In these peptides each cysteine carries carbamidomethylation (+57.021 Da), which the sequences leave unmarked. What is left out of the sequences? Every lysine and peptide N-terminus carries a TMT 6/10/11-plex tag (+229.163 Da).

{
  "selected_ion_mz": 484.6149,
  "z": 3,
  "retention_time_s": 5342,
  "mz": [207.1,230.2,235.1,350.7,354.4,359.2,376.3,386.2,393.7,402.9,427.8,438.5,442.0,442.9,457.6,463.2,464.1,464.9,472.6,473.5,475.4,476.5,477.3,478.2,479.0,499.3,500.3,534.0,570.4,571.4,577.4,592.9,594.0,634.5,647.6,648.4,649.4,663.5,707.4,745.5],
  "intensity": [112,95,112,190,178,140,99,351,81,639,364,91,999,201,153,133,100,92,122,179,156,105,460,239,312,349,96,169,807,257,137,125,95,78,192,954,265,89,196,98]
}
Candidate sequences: {"SIFAPHALPNR": "very high"}
PTMs: only the fixed ones
Molecular formula: C64[13C]4H107N18[15N]O16
Calculated monoisotopic mass: 1450.8248 Da
Precursor mass error: -1.3 ppm
Organism: Homo sapiens
Neutral mass: 1450.823 Da
Fragment annotation: 386.2 y3; 499.3 y4; 570.4 y5; 707.4 y6; 354.4 y6^2+; 402.9 y7^2+; 438.5 y8^2+; 577.4 b3; 648.4 b4; 745.5 b5; 442.0 b6^2+; 477.3 b7^2+; 534.0 b8^2+; 479.0 precursor-H2O^3+; 500.3 y4 M+1; 571.4 y5 M+1; 649.4 b4 M+1

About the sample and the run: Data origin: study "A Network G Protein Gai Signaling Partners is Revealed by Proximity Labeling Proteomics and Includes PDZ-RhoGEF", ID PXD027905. Sample origin: Homo sapiens. Proteolysis: trypsin. How were the spectra acquired? On Orbitrap Fusion, using CID. The fragment scans are low resolution (about ±0.5 m/z).